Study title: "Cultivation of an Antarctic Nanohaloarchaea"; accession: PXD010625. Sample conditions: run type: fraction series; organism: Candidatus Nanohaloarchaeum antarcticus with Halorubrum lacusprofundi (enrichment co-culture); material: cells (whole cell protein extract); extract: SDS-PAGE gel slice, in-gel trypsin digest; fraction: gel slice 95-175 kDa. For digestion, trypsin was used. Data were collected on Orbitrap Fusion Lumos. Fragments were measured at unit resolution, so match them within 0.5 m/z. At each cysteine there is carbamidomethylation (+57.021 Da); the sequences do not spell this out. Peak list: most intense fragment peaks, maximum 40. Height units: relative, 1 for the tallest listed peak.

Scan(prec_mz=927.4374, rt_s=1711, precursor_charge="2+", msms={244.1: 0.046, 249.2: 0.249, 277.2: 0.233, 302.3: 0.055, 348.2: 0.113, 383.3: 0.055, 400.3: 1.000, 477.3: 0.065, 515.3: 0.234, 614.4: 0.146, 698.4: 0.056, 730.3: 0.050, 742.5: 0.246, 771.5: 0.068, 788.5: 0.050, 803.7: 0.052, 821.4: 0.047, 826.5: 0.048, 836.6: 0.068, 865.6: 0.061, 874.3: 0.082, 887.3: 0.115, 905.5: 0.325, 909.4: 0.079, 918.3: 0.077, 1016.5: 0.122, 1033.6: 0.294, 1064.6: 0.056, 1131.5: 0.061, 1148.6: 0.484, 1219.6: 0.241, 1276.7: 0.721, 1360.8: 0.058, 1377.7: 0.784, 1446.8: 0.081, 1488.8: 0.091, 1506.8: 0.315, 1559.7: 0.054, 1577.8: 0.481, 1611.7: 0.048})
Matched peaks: y4 = 400.3, y13 = 1377.7, y12 = 1276.7, y10 = 1148.6, y15 = 1577.8, y8 = 905.5, y14 = 1506.8, y9 = 1033.6, a2 = 249.2, y7 = 742.5, y11 = 1219.6, y5 = 515.3, b2 = 277.2, y6 = 614.4, y9-NH3 = 1016.5, b3 = 348.2, y14-H2O = 1488.8, b4 = 477.3, y10-NH3 = 1131.5, y13-NH3 = 1360.8, y4-NH3 = 383.3, y15-H2O = 1559.7, b8 = 821.4
Sequences that fit:
1. YLAETGADQYQVDPAGR | 0.99
Modifications: none; Formula: C80H120N22O29; Intensity explained: 85%; Bonds covered: 12 of 16; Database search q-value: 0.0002; Order not fixed by the main ion series: Y1-L2, P14-R17